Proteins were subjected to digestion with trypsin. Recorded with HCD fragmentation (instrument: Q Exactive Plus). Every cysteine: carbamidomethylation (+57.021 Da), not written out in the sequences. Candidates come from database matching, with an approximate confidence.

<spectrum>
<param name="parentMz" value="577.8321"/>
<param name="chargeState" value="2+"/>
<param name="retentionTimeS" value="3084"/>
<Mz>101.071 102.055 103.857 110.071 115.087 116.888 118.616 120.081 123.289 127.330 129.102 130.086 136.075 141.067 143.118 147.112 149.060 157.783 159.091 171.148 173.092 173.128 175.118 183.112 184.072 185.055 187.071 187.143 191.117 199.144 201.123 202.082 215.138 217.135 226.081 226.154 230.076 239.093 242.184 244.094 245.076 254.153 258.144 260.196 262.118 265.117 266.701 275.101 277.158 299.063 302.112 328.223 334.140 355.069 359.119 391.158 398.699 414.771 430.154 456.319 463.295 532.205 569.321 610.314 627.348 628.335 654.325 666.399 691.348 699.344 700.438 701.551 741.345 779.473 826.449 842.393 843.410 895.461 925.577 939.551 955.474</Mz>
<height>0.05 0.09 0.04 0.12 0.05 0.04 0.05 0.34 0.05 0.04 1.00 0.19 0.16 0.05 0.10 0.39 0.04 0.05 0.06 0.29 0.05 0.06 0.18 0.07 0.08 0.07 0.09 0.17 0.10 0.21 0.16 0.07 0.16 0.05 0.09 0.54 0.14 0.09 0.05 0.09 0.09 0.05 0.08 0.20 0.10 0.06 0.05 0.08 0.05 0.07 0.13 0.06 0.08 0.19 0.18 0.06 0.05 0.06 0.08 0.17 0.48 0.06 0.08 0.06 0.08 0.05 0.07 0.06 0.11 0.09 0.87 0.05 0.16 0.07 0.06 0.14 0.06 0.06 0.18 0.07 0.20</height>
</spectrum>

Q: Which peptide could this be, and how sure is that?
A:
  NDPKPFPVLK | high

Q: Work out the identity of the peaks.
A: 129.102 y1-H2O, 700.438 y6, 463.295 y8^2, 147.112 y1, 120.081 Imm-F, 260.196 y2, 130.086 y1-NH3, 925.577 y8, 456.319 y4, 230.076 b2, 699.344 b6, 569.321 p-NH3^2, 202.082 a2, 895.461 b8, 414.771 y7^2, 666.399 internal-PKPFPV, 242.184 y2-H2O, 398.699 b7^2

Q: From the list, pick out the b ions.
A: b2, b6, b7 and b8.

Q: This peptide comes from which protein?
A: Bifunctional dihydrofolate reductase-thymidylate synthase (AXG93_1502s1140, A0A176WDM7), residues 497 to 506.